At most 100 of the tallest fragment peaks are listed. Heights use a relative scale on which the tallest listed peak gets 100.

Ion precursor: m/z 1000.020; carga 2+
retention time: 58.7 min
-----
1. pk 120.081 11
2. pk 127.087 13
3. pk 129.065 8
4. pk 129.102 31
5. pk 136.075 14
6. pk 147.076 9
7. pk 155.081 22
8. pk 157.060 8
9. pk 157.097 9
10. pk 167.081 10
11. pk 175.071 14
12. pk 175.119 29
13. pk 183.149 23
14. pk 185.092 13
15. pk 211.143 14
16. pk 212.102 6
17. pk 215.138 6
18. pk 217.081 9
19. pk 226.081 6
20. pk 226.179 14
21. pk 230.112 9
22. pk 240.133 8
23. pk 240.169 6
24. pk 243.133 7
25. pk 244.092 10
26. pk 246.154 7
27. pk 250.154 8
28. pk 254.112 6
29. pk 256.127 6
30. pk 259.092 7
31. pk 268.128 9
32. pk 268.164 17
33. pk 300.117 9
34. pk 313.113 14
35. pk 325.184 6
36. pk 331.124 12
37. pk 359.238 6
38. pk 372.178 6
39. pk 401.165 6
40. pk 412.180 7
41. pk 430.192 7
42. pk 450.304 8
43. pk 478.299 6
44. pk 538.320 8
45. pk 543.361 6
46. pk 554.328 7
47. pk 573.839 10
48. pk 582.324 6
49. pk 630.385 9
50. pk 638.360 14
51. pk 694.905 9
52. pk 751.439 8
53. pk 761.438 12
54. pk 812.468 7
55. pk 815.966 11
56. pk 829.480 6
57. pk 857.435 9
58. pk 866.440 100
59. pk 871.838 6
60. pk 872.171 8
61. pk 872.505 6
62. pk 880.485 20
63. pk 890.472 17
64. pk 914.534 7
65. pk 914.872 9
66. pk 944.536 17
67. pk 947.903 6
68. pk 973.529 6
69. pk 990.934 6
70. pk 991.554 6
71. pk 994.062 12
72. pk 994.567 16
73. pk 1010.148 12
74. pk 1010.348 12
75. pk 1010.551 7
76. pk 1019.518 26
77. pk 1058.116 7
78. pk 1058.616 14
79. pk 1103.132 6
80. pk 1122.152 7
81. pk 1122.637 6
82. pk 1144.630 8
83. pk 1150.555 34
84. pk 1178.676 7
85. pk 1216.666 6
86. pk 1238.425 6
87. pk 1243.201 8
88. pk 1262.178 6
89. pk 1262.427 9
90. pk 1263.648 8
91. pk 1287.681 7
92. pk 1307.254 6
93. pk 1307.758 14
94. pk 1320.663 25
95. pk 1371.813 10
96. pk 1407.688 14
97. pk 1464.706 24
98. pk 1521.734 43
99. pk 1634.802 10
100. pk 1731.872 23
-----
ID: GPLPLGGSGLMEEMSALLAR
Reliability: 0.99
Also possible: none
Chemical formula: C86H147N23O27S2
Theoretical neutral mass: 1998.0278 Da
Assigned peaks: 127.09 = a2+ | 155.08 = b2+ | 175.12 = y1+ | 183.15 = internal PL-CO | 211.14 = internal PL | 240.17 = a3+ | 246.15 = y2+ | 250.15 = b3-H2O+ | 259.09 = internal EE | 268.16 = b3+ | 325.18 = internal PLGG | 359.24 = y3+ | 450.30 = a5+ | 478.30 = b5+ | 543.36 = y5+ | 630.39 = y6+ | 761.44 = y7+ | 857.44 = y17-H2O++ | 866.44 = y17++ | 890.47 = y8+ | 1019.52 = y9+ | 1150.56 = y10+ | 1263.65 = y11+ | 1320.66 = y12+ | 1407.69 = y13+ | 1464.71 = y14+ | 1521.73 = y15+ | 1634.80 = y16+ | 1731.87 = y17+

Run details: Species sampled: Homo sapiens. Ions fragmented via HCD.